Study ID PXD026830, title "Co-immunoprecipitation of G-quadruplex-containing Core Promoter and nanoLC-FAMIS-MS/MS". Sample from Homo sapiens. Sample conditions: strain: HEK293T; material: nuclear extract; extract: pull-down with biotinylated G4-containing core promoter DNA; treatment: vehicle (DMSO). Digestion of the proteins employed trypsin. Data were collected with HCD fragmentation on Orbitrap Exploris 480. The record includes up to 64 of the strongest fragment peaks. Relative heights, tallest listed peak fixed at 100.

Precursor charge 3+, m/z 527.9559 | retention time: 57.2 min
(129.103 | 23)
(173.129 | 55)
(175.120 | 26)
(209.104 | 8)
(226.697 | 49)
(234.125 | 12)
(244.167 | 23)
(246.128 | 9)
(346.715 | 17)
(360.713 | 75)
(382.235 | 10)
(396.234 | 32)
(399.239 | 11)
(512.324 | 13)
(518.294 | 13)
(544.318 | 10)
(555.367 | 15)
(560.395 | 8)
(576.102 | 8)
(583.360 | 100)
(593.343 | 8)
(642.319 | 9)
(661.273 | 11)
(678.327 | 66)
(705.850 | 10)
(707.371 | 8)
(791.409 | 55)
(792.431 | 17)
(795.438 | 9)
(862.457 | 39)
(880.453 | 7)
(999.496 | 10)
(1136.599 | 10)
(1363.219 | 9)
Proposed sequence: RIEIAHALC[Carbamidomethyl]LTER
Confidence: 0.99
Mods: carbamidomethylation on C9; Formula: C67H116N22O20S; Explained intensity: 59%; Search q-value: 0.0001; Precursor neutral mass: 1580.846 Da; Residues whose order the peaks leave open: R1-E3, L10-E12
Interpreted peaks: 175.120 (y1), 209.104 (int(AH)), 360.713 (b6++), 396.234 (b7++), 399.239 (b3), 512.324 (b4), 518.294 (y4), 555.367 (a5), 583.360 (b5), 678.327 (y5), 791.409 (y6), 862.457 (y7), 999.496 (y8)